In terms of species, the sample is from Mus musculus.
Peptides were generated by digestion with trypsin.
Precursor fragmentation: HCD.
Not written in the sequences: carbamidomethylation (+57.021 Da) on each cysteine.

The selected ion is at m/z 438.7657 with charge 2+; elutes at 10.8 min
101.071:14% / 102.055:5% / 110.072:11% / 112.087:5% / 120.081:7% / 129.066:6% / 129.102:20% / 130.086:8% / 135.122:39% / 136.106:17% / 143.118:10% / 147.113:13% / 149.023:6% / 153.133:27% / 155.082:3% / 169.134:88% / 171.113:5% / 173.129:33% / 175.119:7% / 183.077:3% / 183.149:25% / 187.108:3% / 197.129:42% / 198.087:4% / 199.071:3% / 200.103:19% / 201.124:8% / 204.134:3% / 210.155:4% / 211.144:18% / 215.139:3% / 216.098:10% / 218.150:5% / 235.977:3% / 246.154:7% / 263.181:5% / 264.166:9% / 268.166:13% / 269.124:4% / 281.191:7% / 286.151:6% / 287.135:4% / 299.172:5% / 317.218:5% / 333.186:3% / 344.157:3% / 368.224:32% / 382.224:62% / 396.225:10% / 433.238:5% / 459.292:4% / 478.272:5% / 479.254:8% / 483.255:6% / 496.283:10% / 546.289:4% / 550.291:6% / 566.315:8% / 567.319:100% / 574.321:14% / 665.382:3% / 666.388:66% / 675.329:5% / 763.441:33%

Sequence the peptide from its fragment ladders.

The neutral mass of the precursor (m/z 438.7657, 2+) is 875.517 Da.

Here is the y series, read from the C-terminus and starting from water plus a proton (19.018):
y1 153.133: +134.115 = K(+6.02)
y2 281.191: +128.058 = Q
y3 368.224: +87.033 = S
y4 496.283: +128.059 = Q
y5 567.319: +71.036 = A
y6 666.388: +99.069 = V
y7 763.441: +97.053 = P
The whole peptide (MH+) lies 113.08 above the last y ion, matching L/I

Answer: the peptide is LPVAQSQK[Label:13C(6)], with calculated mass 875.517 Da. Caveat: nothing in these steps tells L from I.

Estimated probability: 99%
Peak annotations:
  101.07 imm Q
  135.12 y1-H2O
  136.11 y1-NH3
  143.12 int. VA-CO
  153.13 y1
  169.13 int. PV-CO
  171.11 int. VA
  183.15 a2
  197.13 int. PV
  198.09 int. QS-H2O
  200.10 int. AQ
  211.14 b2
  216.10 int. QS
  263.18 y2-H2O
  264.17 y2-NH3
  268.17 int. PVA
  269.12 int. AQS-H2O
  281.19 y2
  287.14 int. AQS
  299.17 int. VAQ
  344.16 int. QSQ
  368.22 y3
  382.22 y7²⁺
  396.23 int. PVAQ
  478.27 y4-H2O
  479.25 y4-NH3
  483.26 int. PVAQS
  496.28 y4
  550.29 y5-NH3
  567.32 y5
  666.39 y6
  763.44 y7